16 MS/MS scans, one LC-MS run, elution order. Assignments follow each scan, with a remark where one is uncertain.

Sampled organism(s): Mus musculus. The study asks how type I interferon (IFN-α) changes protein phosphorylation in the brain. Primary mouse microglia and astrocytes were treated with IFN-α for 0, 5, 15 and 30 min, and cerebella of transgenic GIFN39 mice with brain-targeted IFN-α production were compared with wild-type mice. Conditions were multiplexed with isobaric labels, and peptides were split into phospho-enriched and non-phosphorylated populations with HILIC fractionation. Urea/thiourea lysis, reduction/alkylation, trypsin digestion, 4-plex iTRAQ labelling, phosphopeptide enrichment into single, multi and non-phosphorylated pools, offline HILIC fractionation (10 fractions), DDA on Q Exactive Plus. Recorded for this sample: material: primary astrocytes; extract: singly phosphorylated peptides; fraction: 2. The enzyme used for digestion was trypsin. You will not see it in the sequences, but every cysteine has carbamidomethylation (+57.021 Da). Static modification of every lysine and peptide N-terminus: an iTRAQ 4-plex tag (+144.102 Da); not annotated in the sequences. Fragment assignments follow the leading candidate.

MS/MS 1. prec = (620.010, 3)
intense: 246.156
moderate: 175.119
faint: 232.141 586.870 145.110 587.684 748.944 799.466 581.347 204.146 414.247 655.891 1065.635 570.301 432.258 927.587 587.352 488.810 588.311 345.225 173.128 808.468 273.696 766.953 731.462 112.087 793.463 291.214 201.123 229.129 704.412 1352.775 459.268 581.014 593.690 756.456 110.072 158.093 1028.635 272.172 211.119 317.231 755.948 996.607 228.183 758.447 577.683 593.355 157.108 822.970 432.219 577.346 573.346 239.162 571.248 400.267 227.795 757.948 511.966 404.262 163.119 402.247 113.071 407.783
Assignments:
m/z 175.119: y1 +R
m/z 246.156: y2 +A
m/z 432.219: y4 +AD
m/z 704.412: y5 +K
m/z 488.810: y6 2+ +K
m/z 586.870: y8 2+ +PV
m/z 232.141: b1 +S
m/z 345.225: b2 +L
m/z 432.258: b3 +S
m/z 157.108: y1-H2O
m/z 158.093: y1-NH3
m/z 229.129: y2-NH3
m/z 414.247: b3-H2O
m/z 588.311: b5-H3PO4
m/z 757.948: b11-H3PO4 2+
m/z 793.463: b12-H3PO4 2+
m/z 204.146: a1
m/z 317.231: a2
m/z 404.262: a3
m/z 587.352: parent-H3PO4 3+
m/z 173.128: internal LS-CO
m/z 201.123: internal LS
m/z 459.268: internal KAD
m/z 731.462: internal KKAD
m/z 927.587: internal PVKKAD
m/z 112.087: R-NH3 immonium
m/z 145.110: cleaved tag
m/z 587.684: parent-H3PO4 3+ isotope
m/z 758.447: b11-H3PO4 2+ isotope
Top hit: SLSSS(+79.97)PVKKADAR, 85%; alternatively SLSS(+79.97)SPVKKADAR, 10%
The fragments leave the site open.

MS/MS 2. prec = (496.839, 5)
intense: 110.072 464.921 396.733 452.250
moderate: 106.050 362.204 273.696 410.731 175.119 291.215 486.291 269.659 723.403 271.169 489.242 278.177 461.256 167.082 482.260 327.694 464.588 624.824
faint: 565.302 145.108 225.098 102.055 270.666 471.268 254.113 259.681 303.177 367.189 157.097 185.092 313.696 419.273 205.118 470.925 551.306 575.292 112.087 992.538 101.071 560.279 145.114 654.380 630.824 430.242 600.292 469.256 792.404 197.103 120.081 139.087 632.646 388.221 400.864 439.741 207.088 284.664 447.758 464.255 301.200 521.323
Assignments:
m/z 106.050: y1 +S
m/z 205.118: y2 +V
m/z 486.291: b3 +RGQ
m/z 654.380: b5 +PA
m/z 327.694: b5 2+
m/z 723.403: b6-H3PO4
m/z 362.204: b6-H3PO4 2+
m/z 410.731: b7-H3PO4 2+
m/z 461.256: b8-H3PO4 2+
m/z 992.538: b9-H3PO4
m/z 565.302: b10-H3PO4 2+
m/z 630.824: b11-H3PO4 2+
m/z 792.404: b14-H3PO4 2+
m/z 101.071: Q immonium
m/z 110.072: H immonium
m/z 112.087: R-NH3 immonium
m/z 145.108: cleaved tag
Top hit: RGQPAS(+79.97)PTAHMVSHSHSPSVVS, 99%

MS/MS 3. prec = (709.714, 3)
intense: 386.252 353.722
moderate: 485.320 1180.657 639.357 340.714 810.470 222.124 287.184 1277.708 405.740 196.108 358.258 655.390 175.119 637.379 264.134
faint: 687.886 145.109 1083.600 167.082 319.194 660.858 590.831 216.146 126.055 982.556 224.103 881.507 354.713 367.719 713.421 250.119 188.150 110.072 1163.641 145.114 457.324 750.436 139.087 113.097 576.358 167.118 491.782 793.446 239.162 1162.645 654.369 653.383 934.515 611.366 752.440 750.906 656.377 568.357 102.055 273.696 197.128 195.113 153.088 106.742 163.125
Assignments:
m/z 175.119: y1 +R
m/z 576.358: y3 +KE
m/z 713.421: y4 +H
m/z 810.470: y5 +P
m/z 405.740: y5 2+
m/z 881.507: y6 +A
m/z 982.556: y7 +T
m/z 491.782: y7 2+
m/z 1083.600: y8 +T
m/z 1180.657: y9 +P
m/z 590.831: y9 2+
m/z 1277.708: y10 +P
m/z 639.357: y10 2+
m/z 687.886: y11 2+ +P
m/z 216.146: b1 +A
m/z 287.184: b2 +A
m/z 386.252: b3 +V
m/z 485.320: b4 +V
m/z 793.446: y5-NH3
m/z 1162.645: y9-H2O
m/z 568.357: b5-H2O
m/z 655.390: b6-H3PO4
m/z 752.440: b7-H3PO4
m/z 188.150: a1
m/z 358.258: a3
m/z 457.324: a4
m/z 167.118: internal PP-CO
m/z 195.113: internal PP
m/z 102.055: E immonium
m/z 110.072: H immonium
m/z 145.109: cleaved tag
m/z 1163.641: y9-H2O isotope
Top hit: AAVVTS(+79.97)PPPTTAPHKER, 85%; alternatively AAVVT(+79.97)SPPPTTAPHKER, 15%
The fragments leave the site open.

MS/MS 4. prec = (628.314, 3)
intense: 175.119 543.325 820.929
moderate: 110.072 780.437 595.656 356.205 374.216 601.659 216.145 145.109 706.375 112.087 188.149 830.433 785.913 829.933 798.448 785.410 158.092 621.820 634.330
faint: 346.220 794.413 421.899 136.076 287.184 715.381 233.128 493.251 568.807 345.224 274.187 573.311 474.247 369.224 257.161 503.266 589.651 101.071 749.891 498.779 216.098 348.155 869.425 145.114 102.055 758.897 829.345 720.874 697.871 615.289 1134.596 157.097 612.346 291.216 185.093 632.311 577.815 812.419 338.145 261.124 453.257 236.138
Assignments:
m/z 175.119: y1 +R
m/z 274.187: y2 +V
m/z 345.224: y3 +A
m/z 543.325: y5 +PT
m/z 216.145: b1 +A
m/z 287.184: b2 +A
m/z 374.216: b3 +S
m/z 634.330: b5 +PY
m/z 503.266: b8 2+ +SQR
m/z 158.092: y1-NH3
m/z 257.161: y2-NH3
m/z 612.346: y6-H3PO4
m/z 780.437: y8-H3PO4
m/z 706.375: y13-H3PO4 2+
m/z 749.891: y14-H3PO4 2+
m/z 785.410: y15-H3PO4 2+
m/z 356.205: b3-H2O
m/z 453.257: b4-H2O
m/z 621.820: b11-H3PO4 2+
m/z 720.874: b13-H3PO4 2+
m/z 188.149: a1
m/z 346.220: a3
m/z 595.656: parent-H3PO4 3+
m/z 157.097: internal SP-CO
m/z 185.093: internal SP
m/z 216.098: internal SQ
m/z 233.128: internal PY-CO
m/z 261.124: internal PY
m/z 348.155: internal SPY
m/z 632.311: internal PYSQR
m/z 101.071: Q immonium
m/z 112.087: R-NH3 immonium
m/z 136.076: Y immonium
m/z 145.109: cleaved tag
m/z 785.913: y15-H3PO4 2+ isotope
Top hit: AASPYSQRPAS(+79.97)PTAVR, 98%

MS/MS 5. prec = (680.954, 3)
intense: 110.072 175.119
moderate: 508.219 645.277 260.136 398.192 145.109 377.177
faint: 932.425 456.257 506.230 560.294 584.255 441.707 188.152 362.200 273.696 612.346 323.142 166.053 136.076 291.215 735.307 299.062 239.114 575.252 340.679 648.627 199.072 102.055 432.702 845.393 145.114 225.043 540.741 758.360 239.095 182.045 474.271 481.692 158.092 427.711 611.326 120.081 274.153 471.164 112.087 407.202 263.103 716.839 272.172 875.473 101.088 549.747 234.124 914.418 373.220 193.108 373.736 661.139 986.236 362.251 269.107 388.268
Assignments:
m/z 175.119: y1 +R
m/z 377.177: y3 +SD
m/z 508.219: y4 +M
m/z 645.277: y5 +H
m/z 323.142: y5 2+
m/z 758.360: y6 +L
m/z 845.393: y7 +S
m/z 932.425: y8 +S
m/z 260.136: b1 +D
m/z 373.220: b2 +L
m/z 474.271: b3 +T
m/z 611.326: b4 +H
m/z 158.092: y1-NH3
m/z 914.418: y8-H2O
m/z 735.307: y13-H3PO4 2+
m/z 456.257: b3-H2O
m/z 340.679: b5-H3PO4 2+
m/z 398.192: b6-H3PO4 2+
m/z 441.707: b7-H3PO4 2+
m/z 481.692: b7-H2O 2+
m/z 506.230: b8-H3PO4 2+
m/z 549.747: b9-H3PO4 2+
m/z 239.114: internal TH
m/z 269.107: internal HM
m/z 471.164: internal HMSD
m/z 102.055: E immonium
m/z 110.072: H immonium
m/z 112.087: R-NH3 immonium
m/z 145.109: cleaved tag
Top hit: DLTHS(+79.97)DSESSLHMSDR, 98%

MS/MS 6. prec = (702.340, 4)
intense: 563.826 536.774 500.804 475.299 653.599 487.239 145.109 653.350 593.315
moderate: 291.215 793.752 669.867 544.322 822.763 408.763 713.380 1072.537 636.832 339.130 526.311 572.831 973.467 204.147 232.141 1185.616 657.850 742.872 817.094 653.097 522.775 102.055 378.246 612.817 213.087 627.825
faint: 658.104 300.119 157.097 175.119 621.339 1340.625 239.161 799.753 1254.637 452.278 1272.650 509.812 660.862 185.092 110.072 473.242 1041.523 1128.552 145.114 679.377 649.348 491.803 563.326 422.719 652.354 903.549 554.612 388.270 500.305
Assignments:
m/z 291.215: y1 +K
m/z 378.246: y2 +S
m/z 475.299: y3 +P
m/z 232.141: b1 +S
m/z 422.719: b6 2+
m/z 973.467: b7 +E
m/z 487.239: b7 2+
m/z 1072.537: b8 +V
m/z 536.774: b8 2+
m/z 1185.616: b9 +L
m/z 593.315: b9 2+
m/z 1272.650: b10 +S
m/z 636.832: b10 2+
m/z 742.872: b12 2+ +PD
m/z 544.322: y4-H3PO4
m/z 408.763: y5-H3PO4 2+
m/z 903.549: y6-H3PO4
m/z 452.278: y6-H3PO4 2+
m/z 500.804: y7-H3PO4 2+
m/z 612.817: y9-H3PO4 2+
m/z 1254.637: b10-H2O
m/z 627.825: b10-H2O 2+
m/z 204.147: a1
m/z 157.097: internal SP-CO
m/z 185.092: internal SP
m/z 213.087: internal PD
m/z 300.119: internal SPD
m/z 102.055: E immonium
m/z 145.109: cleaved tag
Top hit: SPERTEEVLSPDGS(+79.97)PSKS(+79.97)PSK, 98%

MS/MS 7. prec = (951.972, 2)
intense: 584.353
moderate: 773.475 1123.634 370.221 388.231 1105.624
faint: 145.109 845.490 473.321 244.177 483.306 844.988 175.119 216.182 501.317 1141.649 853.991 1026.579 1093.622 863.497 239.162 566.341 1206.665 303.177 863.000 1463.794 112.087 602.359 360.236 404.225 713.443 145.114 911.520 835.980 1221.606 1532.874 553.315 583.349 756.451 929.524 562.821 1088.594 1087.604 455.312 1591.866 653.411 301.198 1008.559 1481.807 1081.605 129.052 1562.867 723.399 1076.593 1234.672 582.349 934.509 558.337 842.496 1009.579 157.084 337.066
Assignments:
m/z 175.119: y1 +R
m/z 303.177: y2 +Q
m/z 404.225: y3 +T
m/z 773.475: y5 +PK
m/z 1221.606: y9
m/z 244.177: b1 +V
m/z 301.198: b2 +G
m/z 388.231: b3 +S
m/z 501.317: b4 +L
m/z 756.451: y5-NH3
m/z 842.496: y6-H3PO4
m/z 929.524: y7-H3PO4
m/z 1026.579: y8-H3PO4
m/z 1123.634: y9-H3PO4
m/z 370.221: b3-H2O
m/z 483.306: b4-H2O
m/z 584.353: b5-H3PO4
m/z 216.182: a1
m/z 360.236: a3
m/z 473.321: a4
m/z 112.087: R-NH3 immonium
m/z 145.109: cleaved tag
Top hit: VGSLT(+79.97)PPSS(+79.97)PKTQR, 95%

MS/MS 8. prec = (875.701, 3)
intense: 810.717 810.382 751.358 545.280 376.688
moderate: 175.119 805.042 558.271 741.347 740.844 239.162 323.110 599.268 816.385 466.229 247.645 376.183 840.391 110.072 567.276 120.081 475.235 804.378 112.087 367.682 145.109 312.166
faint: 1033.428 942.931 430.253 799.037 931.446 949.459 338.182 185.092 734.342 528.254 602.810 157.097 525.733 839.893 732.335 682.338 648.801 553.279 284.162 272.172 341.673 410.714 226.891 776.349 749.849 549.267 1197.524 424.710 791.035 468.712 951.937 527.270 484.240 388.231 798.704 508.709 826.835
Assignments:
m/z 175.119: y1 +R
m/z 338.182: y2 +Y
m/z 247.645: y3 2+ +R
m/z 312.166: y4 2+ +E
m/z 376.688: y5 2+ +E
m/z 430.253: b2 +ER
m/z 545.280: b3 +D
m/z 682.338: b4 +H
m/z 341.673: b4 2+
m/z 367.682: y5-H2O 2+
m/z 468.712: y7-H3PO4 2+
m/z 525.733: y8-H3PO4 2+
m/z 1197.524: y9-H3PO4
m/z 599.268: y9-H3PO4 2+
m/z 648.801: y10-H3PO4 2+
m/z 740.844: y12-H3PO4 2+
m/z 839.893: y14-H3PO4 2+
m/z 527.270: b3-H2O
m/z 528.254: b3-NH3
m/z 751.358: b5-H3PO4
m/z 376.183: b5-H3PO4 2+
m/z 424.710: b6-H3PO4 2+
m/z 949.459: b7-H3PO4
m/z 475.235: b7-H3PO4 2+
m/z 567.276: b9-H3PO4 2+
m/z 157.097: internal PS-CO
m/z 185.092: internal PS
m/z 284.162: internal PSV
m/z 110.072: H immonium
m/z 112.087: R-NH3 immonium
m/z 120.081: F immonium
m/z 145.109: cleaved tag
m/z 741.347: y12-H3PO4 2+ isotope
m/z 840.391: y14-H3PO4 2+ isotope
Top hit: ERDHS(+79.97)PTPSVFNS(+79.97)DEERYR, 98%

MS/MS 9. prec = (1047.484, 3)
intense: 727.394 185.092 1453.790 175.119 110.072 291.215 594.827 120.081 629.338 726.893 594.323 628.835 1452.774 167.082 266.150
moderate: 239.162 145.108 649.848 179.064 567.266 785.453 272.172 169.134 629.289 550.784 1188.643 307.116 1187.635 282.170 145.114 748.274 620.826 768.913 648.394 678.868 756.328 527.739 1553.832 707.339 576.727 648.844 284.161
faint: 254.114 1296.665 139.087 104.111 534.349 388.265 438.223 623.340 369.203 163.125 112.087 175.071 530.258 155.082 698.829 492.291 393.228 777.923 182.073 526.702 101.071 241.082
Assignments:
m/z 175.119: y1 +R
m/z 534.349: y3 +SK
m/z 648.394: y4 +N
m/z 785.453: y5 +H
m/z 393.228: y5 2+
m/z 1187.635: y9
m/z 594.323: y9 2+
m/z 282.170: b1 +H
m/z 369.203: b2 +S
m/z 628.835: y10-H3PO4 2+
m/z 1452.774: y12-H3PO4
m/z 726.893: y12-H3PO4 2+
m/z 1553.832: y13-H3PO4
m/z 438.223: b3-H3PO4
m/z 567.266: b4-H3PO4
m/z 748.274: b5-H2O
m/z 110.072: H immonium
m/z 112.087: R-NH3 immonium
m/z 120.081: F immonium
m/z 145.108: cleaved tag
m/z 594.827: y9 2+ isotope
m/z 629.338: y10-H3PO4 2+ isotope
m/z 727.394: y12-H3PO4 2+ isotope
m/z 1188.643: y9 isotope
m/z 1453.790: y12-H3PO4 isotope
Top hit: HSS(+79.97)ETFSSTTTVTPVS(+79.97)PSFAHNSKR, 80%; alternatively HSSET(+79.97)FSSTTTVTPVS(+79.97)PSFAHNSKR, 10%; alternatively HS(+79.97)SETFSSTTTVTPVS(+79.97)PSFAHNSKR, 5%
The fragments leave the site open.

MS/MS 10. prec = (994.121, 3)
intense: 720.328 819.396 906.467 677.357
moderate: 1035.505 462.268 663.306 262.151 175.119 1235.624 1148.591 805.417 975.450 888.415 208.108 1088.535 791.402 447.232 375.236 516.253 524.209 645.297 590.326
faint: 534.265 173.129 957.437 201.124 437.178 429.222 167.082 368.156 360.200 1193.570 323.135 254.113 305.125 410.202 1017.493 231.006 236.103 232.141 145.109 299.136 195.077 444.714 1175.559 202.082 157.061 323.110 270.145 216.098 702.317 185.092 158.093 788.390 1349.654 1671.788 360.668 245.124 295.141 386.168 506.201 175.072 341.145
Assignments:
m/z 175.119: y1 +R
m/z 262.151: y2 +S
m/z 375.236: y3 +L
m/z 462.268: y4 +S
m/z 590.326: y5 +Q
m/z 677.357: y6 +S
m/z 805.417: y7 +Q
m/z 906.467: y8 +T
m/z 1035.505: y9 +E
m/z 1148.591: y10 +L
m/z 1235.624: y11 +S
m/z 232.141: b1 +S
m/z 360.200: b2 +Q
m/z 447.232: b3 +S
m/z 534.265: b4 +S
m/z 663.306: b5 +E
m/z 720.328: b6 +G
m/z 819.396: b7 +V
m/z 158.093: y1-NH3
m/z 245.124: y2-NH3
m/z 788.390: y7-NH3
m/z 1017.493: y9-H2O
m/z 429.222: b3-H2O
m/z 516.253: b4-H2O
m/z 645.297: b5-H2O
m/z 702.317: b6-H2O
m/z 888.415: b8-H3PO4
m/z 975.450: b9-H3PO4
m/z 1088.535: b10-H3PO4
m/z 1175.559: b11-H3PO4
m/z 791.402: a7
m/z 157.061: internal SS-H2O
m/z 167.082: internal SP-H2O
m/z 173.129: internal SL-CO
m/z 175.072: internal SS
m/z 185.092: internal SP
m/z 201.124: internal SL
m/z 202.082: internal SN
m/z 216.098: internal QS
m/z 299.136: internal PSN
m/z 386.168: internal SPSN
m/z 145.109: cleaved tag
Top hit: SQSSEGVS(+79.97)SLSSSPSNSLETQSQSLSR, 55%; alternatively SQSSEGVSSLSSS(+79.97)PSNSLETQSQSLSR, 20%; alternatively SQSSEGVSS(+79.97)LSSSPSNSLETQSQSLSR, 5%; alternatively SQSSEGVSSLSSSPS(+79.97)NSLETQSQSLSR, 5%
The fragments leave the site open.

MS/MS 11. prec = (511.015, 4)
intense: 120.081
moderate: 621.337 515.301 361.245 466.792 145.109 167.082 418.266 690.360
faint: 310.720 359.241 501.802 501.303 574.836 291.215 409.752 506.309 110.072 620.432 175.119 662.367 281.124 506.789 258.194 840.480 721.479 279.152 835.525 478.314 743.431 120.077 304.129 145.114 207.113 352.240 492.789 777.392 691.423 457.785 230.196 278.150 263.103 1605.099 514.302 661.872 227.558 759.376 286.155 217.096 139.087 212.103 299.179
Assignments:
m/z 291.215: y1 +K
m/z 620.432: y3 +GK
m/z 310.720: y3 2+
m/z 721.479: y4 +T
m/z 361.245: y4 2+
m/z 835.525: y5 +N
m/z 418.266: y5 2+
m/z 466.792: y6 2+ +P
m/z 258.194: b1 +L
m/z 359.241: b2 +T
m/z 506.309: b3 +F
m/z 621.337: b4 +D
m/z 352.240: y4-H2O 2+
m/z 409.752: y5-NH3 2+
m/z 457.785: y6-H2O 2+
m/z 501.303: y7-H3PO4 2+
m/z 574.836: y8-H3PO4 2+
m/z 661.872: y10-H3PO4 2+
m/z 690.360: b5-H2O
m/z 777.392: b6-H2O
m/z 230.196: a1
m/z 478.314: a3
m/z 212.103: internal PN
m/z 263.103: internal FD
m/z 120.081: F immonium
m/z 145.109: cleaved tag
m/z 501.802: y7-H3PO4 2+ isotope
Top hit: LTFDSSFS(+79.97)PNTGKK, 98%

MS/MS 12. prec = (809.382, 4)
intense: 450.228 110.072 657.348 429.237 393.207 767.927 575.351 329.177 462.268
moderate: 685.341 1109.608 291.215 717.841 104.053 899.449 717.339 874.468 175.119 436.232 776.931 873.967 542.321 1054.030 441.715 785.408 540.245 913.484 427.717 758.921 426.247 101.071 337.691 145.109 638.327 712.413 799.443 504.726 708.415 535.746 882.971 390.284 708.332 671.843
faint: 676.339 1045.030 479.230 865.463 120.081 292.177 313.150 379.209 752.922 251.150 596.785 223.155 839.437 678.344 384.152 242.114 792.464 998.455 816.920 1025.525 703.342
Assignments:
m/z 175.119: y1 +R
m/z 462.268: y4 +SLS
m/z 575.351: y5 +L
m/z 712.413: y6 +H
m/z 799.443: y7 +S
m/z 913.484: y8 +N
m/z 1109.608: y10 +PV
m/z 816.920: y14 2+
m/z 292.177: b1 +F
m/z 429.237: b2 +H
m/z 542.321: b3 +L
m/z 657.348: b4 +D
m/z 329.177: b4 2+
m/z 785.408: b5 +Q
m/z 393.207: b5 2+
m/z 899.449: b6 +N
m/z 450.228: b6 2+
m/z 767.927: y14-H3PO4 2+
m/z 873.967: y16-H3PO4 2+
m/z 1025.525: y19-H3PO4 2+
m/z 1054.030: y20-H3PO4 2+
m/z 441.715: b6-NH3 2+
m/z 535.746: b8-NH3 2+
m/z 223.155: internal HL-CO
m/z 251.150: internal HL
m/z 101.071: Q immonium
m/z 104.053: M immonium
m/z 110.072: H immonium
m/z 120.081: F immonium
m/z 145.109: cleaved tag
m/z 874.468: y16-H3PO4 2+ isotope
Top hit: FHLDQNMGSSEPDLRSS(+79.97)PVNSHLSLSR, 75%; alternatively FHLDQNMGSSEPDLRS(+79.97)SPVNSHLSLSR, 15%
The fragments leave the site open.

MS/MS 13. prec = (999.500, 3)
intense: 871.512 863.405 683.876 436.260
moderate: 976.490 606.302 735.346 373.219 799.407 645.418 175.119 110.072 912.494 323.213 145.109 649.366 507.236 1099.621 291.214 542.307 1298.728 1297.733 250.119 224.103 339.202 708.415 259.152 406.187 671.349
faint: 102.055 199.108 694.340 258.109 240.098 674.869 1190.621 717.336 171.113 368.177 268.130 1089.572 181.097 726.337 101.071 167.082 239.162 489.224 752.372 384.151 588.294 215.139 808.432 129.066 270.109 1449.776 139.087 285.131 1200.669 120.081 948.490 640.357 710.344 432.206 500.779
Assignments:
m/z 175.119: y1 +R
m/z 373.219: y3 +PT
m/z 645.418: y4 +K
m/z 323.213: y4 2+
m/z 871.512: y6 +PE
m/z 436.260: y6 2+
m/z 500.779: y7 2+ +E
m/z 1099.621: y8 +V
m/z 1200.669: y9 +T
m/z 1297.733: y10 +P
m/z 649.366: y10 2+
m/z 259.152: b1 +N
m/z 406.187: b2 +M(+15.99)
m/z 507.236: b3 +T
m/z 606.302: b4 +V
m/z 735.346: b5 +E
m/z 863.405: b6 +Q
m/z 976.490: b7 +L
m/z 1089.572: b8 +L
m/z 1190.621: b9 +T
m/z 640.357: y10-H2O 2+
m/z 683.876: y11-H3PO4 2+
m/z 489.224: b3-H2O
m/z 542.307: b4-CH4SO
m/z 588.294: b4-H2O
m/z 671.349: b5-CH4SO
m/z 717.336: b5-H2O
m/z 799.407: b6-CH4SO
m/z 912.494: b7-CH4SO
m/z 948.490: a7
m/z 171.113: internal PT-CO
m/z 181.097: internal PT-H2O
m/z 199.108: internal PT
m/z 215.139: internal LT
m/z 240.098: internal EQ-H2O
m/z 258.109: internal EQ
m/z 101.071: Q immonium
m/z 102.055: E immonium
m/z 145.109: cleaved tag
m/z 1298.728: y10 isotope
Top hit: NM(+15.99)TVEQLLTGSPTS(+79.97)PTVEPEKPTR, 80%; alternatively NM(+15.99)TVEQLLTGS(+79.97)PTSPTVEPEKPTR, 15%
The fragments leave the site open.

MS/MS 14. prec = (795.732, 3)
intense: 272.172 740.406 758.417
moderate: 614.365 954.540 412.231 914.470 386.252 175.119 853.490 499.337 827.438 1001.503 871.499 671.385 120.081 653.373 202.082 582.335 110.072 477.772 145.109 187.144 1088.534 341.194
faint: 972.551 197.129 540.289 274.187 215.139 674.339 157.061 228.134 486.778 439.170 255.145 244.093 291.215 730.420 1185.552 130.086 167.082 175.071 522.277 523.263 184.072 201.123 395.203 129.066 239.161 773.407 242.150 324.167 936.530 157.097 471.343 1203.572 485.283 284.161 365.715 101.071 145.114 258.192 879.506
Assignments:
m/z 175.119: y1 +R
m/z 272.172: y2 +P
m/z 439.170: y3 +S(+79.97)
m/z 258.192: b1 +L
m/z 386.252: b2 +Q
m/z 499.337: b3 +L
m/z 614.365: b4 +D
m/z 671.385: b5 +G
m/z 758.417: b6 +S
m/z 871.499: b7 +L
m/z 972.551: b8 +T
m/z 255.145: y2-NH3
m/z 341.194: y3-H3PO4
m/z 412.231: y4-H3PO4
m/z 540.289: y5-H3PO4
m/z 827.438: y8-H3PO4
m/z 914.470: y9-H3PO4
m/z 1001.503: y10-H3PO4
m/z 1088.534: y11-H3PO4
m/z 653.373: b5-H2O
m/z 740.406: b6-H2O
m/z 853.490: b7-H2O
m/z 954.540: b8-H2O
m/z 471.343: a3
m/z 730.420: a6
m/z 157.061: internal SS-H2O
m/z 175.071: internal SS
m/z 184.072: internal NS-H2O
m/z 187.144: internal LT-CO
m/z 197.129: internal LT-H2O
m/z 201.123: internal SL
m/z 202.082: internal NS
m/z 215.139: internal LT
m/z 228.134: internal LN
m/z 242.150: internal QL
m/z 101.071: Q immonium
m/z 145.109: cleaved tag
Top hit: LQLDGSLTLNSSSSSLQAS(+79.97)PR, 99%

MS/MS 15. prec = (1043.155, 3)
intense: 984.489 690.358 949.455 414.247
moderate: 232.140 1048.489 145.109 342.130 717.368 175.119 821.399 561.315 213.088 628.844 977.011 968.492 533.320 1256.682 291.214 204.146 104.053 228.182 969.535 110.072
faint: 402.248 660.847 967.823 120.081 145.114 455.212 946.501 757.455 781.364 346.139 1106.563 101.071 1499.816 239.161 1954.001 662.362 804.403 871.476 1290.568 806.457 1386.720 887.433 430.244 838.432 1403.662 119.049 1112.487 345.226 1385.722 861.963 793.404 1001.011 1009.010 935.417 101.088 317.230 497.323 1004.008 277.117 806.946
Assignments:
m/z 175.119: y1 +R
m/z 781.364: y6
m/z 1112.487: y9 +PM(+15.99)S
m/z 232.140: b1 +S
m/z 345.226: b2 +L
m/z 717.368: y6-CH4SO
m/z 804.403: y7-CH4SO
m/z 414.247: b3-H3PO4
m/z 561.315: b4-H3PO4
m/z 690.358: b5-H3PO4
m/z 821.399: b6-H3PO4
m/z 949.455: b7-H3PO4
m/z 1290.568: b10-H3PO4
m/z 1403.662: b11-H3PO4
m/z 1048.489: b15-NH3 2+
m/z 204.146: a1
m/z 317.230: a2
m/z 213.088: internal PD
m/z 277.117: internal FE
m/z 342.130: internal PDE
m/z 402.248: internal EK
m/z 455.212: internal PDEL
m/z 101.071: Q immonium
m/z 104.053: M immonium
m/z 120.081: F immonium
m/z 145.109: cleaved tag
Top hit: SLS(+79.97)FEMQPDELLEKPM(+15.99)SPM(+15.99)QYAR, 99%

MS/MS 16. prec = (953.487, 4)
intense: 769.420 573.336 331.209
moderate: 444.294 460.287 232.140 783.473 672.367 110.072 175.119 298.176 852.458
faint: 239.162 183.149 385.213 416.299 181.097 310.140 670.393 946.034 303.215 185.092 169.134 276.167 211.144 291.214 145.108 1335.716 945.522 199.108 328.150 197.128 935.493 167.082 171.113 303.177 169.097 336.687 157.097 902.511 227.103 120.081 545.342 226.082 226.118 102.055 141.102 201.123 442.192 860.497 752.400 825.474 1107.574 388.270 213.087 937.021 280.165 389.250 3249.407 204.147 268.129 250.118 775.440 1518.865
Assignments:
m/z 175.119: y1 +R
m/z 276.167: y2 +T
m/z 389.250: y3 +L
m/z 460.287: y4 +A
m/z 672.367: y6 +PD
m/z 336.687: y6 2+
m/z 769.420: y7 +P
m/z 385.213: y7 2+
m/z 232.140: b1 +S
m/z 331.209: b2 +V
m/z 444.294: b3 +I
m/z 573.336: b4 +E
m/z 670.393: b5 +P
m/z 783.473: b6 +L
m/z 775.440: b13 2+
m/z 860.497: b15 2+ +VA
m/z 752.400: y7-NH3
m/z 852.458: y8-H2O
m/z 945.522: b17-H3PO4 2+
m/z 204.147: a1
m/z 303.215: a2
m/z 416.299: a3
m/z 545.342: a4
m/z 157.097: internal SP-CO
m/z 167.082: internal SP-H2O
m/z 169.134: internal PV-CO
m/z 171.113: internal VA
m/z 181.097: internal TP-H2O
m/z 183.149: internal PL-CO
m/z 185.092: internal SP
m/z 197.128: internal PV
m/z 199.108: internal TP
m/z 201.123: internal VT
m/z 211.144: internal PL
m/z 213.087: internal PD
m/z 227.103: internal EP
m/z 280.165: internal PVT-H2O
m/z 298.176: internal PVT
m/z 310.140: internal PPD
m/z 328.150: internal PTE
m/z 442.192: internal PTEN
m/z 102.055: E immonium
m/z 145.108: cleaved tag
Top hit: SVIEPLPVTPTRDVATS(+79.97)PISPTENNTTPPDALTR, 40%; alternatively SVIEPLPVTPTRDVATSPISPTENNTT(+79.97)PPDALTR, 30%; alternatively SVIEPLPVTPTRDVAT(+79.97)SPISPTENNTTPPDALTR, 5%; alternatively SVIEPLPVTPTRDVATSPIS(+79.97)PTENNTTPPDALTR, 5%
The fragments leave the site open.